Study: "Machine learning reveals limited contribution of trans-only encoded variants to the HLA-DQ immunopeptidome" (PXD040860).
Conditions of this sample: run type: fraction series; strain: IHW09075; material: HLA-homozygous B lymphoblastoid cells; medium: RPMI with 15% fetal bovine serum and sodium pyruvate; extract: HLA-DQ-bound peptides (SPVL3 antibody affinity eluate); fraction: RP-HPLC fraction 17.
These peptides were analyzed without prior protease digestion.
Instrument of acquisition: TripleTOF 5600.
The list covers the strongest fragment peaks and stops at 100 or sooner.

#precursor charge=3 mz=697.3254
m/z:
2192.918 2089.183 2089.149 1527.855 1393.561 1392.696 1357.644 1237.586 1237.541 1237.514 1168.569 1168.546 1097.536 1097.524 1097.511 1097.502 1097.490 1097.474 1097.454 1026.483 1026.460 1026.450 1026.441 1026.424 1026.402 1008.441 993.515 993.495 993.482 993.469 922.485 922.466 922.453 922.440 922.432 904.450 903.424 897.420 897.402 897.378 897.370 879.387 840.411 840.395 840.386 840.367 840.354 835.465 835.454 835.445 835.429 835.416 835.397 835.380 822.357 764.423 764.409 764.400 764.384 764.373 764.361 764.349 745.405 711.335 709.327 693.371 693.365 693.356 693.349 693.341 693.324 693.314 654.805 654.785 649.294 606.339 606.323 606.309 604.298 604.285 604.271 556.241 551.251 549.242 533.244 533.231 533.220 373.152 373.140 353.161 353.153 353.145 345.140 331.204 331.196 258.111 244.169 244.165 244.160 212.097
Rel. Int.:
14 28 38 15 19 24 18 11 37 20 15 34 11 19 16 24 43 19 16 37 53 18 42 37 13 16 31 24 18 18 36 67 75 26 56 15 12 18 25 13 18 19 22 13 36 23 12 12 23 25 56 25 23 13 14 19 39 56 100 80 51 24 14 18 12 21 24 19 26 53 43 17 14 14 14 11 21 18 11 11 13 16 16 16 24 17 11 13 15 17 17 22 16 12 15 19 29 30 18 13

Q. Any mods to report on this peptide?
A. No, there is none to report.

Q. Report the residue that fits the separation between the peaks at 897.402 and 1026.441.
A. The gap is 129.039, which matches glutamate (E), residue mass 129.043.

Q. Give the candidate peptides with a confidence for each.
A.
* EPGSPTAAEGEAASAASSTSSPK, 0.99

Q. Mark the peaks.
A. 244.165 y2+ | 331.196 y3+ | 606.309 y6+ | 693.341 y7+ | 764.373 y8+ | 835.416 y9+ | 922.453 y10+ | 993.482 y11+ | 711.335 b8+ | 840.367 b9+ | 897.402 b10+ | 1026.441 b11+ | 1097.474 b12+ | 904.450 y10-H2O+ | 353.145 b4-H2O+ | 551.251 b6-H2O+ | 693.324 b8-H2O+ | 822.357 b9-H2O+ | 879.387 b10-H2O+ | 1008.441 b11-H2O+ | 1237.541 b14-H2O+ | 258.111 int AEG

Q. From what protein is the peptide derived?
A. Myristoylated alanine-rich C-kinase substrate (MARCKS, P29966), residues 115 to 137.

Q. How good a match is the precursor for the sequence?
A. The calculated m/z is 697.3222, so the error is +4.6 ppm.

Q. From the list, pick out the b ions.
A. b8, b9, b10, b11 and b12.

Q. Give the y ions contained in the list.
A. y2, y3, y6, y7, y8, y9, y10 and y11.